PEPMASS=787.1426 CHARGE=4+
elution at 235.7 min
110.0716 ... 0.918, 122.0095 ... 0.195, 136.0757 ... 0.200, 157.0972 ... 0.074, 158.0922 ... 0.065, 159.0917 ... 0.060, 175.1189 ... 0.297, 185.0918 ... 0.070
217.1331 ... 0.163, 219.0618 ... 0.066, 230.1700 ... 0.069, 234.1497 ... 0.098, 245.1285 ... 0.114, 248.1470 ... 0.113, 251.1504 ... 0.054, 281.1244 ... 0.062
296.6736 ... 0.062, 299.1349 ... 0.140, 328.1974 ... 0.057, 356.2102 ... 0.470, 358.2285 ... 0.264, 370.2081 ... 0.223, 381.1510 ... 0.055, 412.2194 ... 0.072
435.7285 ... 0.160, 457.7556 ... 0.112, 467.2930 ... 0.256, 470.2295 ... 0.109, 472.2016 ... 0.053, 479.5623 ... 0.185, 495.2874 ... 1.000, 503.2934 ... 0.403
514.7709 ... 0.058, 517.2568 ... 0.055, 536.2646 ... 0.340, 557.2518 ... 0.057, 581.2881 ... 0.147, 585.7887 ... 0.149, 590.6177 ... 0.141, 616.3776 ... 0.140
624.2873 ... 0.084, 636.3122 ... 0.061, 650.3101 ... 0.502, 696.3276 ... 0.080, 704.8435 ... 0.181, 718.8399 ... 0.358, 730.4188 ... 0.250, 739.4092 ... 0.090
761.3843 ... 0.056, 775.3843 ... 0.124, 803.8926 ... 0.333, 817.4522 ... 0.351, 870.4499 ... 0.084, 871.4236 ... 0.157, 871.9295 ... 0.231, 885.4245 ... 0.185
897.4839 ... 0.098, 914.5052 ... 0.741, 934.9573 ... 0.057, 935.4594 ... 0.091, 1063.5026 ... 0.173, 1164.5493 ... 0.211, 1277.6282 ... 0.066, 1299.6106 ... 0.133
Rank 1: [+229.1629]-AGHPFMWNEHLGYVLTC[+45.9877]PSNLGTGLR
Confidence: 99%
Theoretical neutral mass: 3144.5299 Da; Mass error: +3.6 ppm; Bond coverage: 20 of 25; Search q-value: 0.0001; Protein: Creatine kinase M-type (CKM, P00563); Residues: 267-292; Organism: Oryctolagus cuniculus; Measured neutral mass: 3144.541 Da; Order not fixed by the main ion series: A1-G2, W7-N8, G22-L25
Marked peaks:
110.0716 ... 0.918 (Imm-H), 122.0095 ... 0.195 (none), 136.0757 ... 0.200 (Imm-Y), 157.0972 ... 0.074 (PS-CO internal), 158.0922 ... 0.065 (y1-NH3), 159.0917 ... 0.060 (Imm-W), 175.1189 ... 0.297 (y1), 185.0918 ... 0.070 (PS internal)
217.1331 ... 0.163 (PF-CO internal), 219.0618 ... 0.066 (none), 230.1700 ... 0.069 (tag ion), 234.1497 ... 0.098 (none), 245.1285 ... 0.114 (PF internal), 248.1470 ... 0.113 (b3++), 251.1504 ... 0.054 (HL internal), 281.1244 ... 0.062 (PSN-H2O internal)
296.6736 ... 0.062 (b4++), 299.1349 ... 0.140 (PSN internal), 328.1974 ... 0.057 (y3-NH3), 356.2102 ... 0.470 (none), 358.2285 ... 0.264 (b2), 370.2081 ... 0.223 (b5++), 381.1510 ... 0.055 (NEH internal), 412.2194 ... 0.072 (PSNL internal)
435.7285 ... 0.160 (b6++), 457.7556 ... 0.112 (y9++), 467.2930 ... 0.256 (a3), 470.2295 ... 0.109 (none), 472.2016 ... 0.053 (none), 479.5623 ... 0.185 (b10+++), 495.2874 ... 1.000 (b3), 503.2934 ... 0.403 (y5)
514.7709 ... 0.058 (none), 517.2568 ... 0.055 (b11+++), 536.2646 ... 0.340 (b12+++), 557.2518 ... 0.057 (none), 581.2881 ... 0.147 (none), 585.7887 ... 0.149 (b8++), 590.6177 ... 0.141 (b13+++), 616.3776 ... 0.140 (y6)
624.2873 ... 0.084 (none), 636.3122 ... 0.061 (none), 650.3101 ... 0.502 (b9++), 696.3276 ... 0.080 (none), 704.8435 ... 0.181 (none), 718.8399 ... 0.358 (b10++), 730.4188 ... 0.250 (y7), 739.4092 ... 0.090 (b5)
761.3843 ... 0.056 (y14-H2O++), 775.3843 ... 0.124 (b11++), 803.8926 ... 0.333 (b12++), 817.4522 ... 0.351 (y8), 870.4499 ... 0.084 (b6), 871.4236 ... 0.157 (none), 871.9295 ... 0.231 (none), 885.4245 ... 0.185 (b13++)
897.4839 ... 0.098 (y9-NH3), 914.5052 ... 0.741 (y9), 934.9573 ... 0.057 (b14++), 935.4594 ... 0.091 (b14++ M+1), 1063.5026 ... 0.173 (y10), 1164.5493 ... 0.211 (y11), 1277.6282 ... 0.066 (y12), 1299.6106 ... 0.133 (b9)

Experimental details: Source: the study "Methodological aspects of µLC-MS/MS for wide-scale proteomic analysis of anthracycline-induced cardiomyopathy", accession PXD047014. The sample material stems from Oryctolagus cuniculus. Recorded for this sample: strain: New Zealand White; material: left ventricular myocardium; tmt channels: daunorubicin-treated and saline control, 3 animals each. Protease used: trypsin. The measurements used Q Exactive as the mass spectrometer and HCD for fragmentation.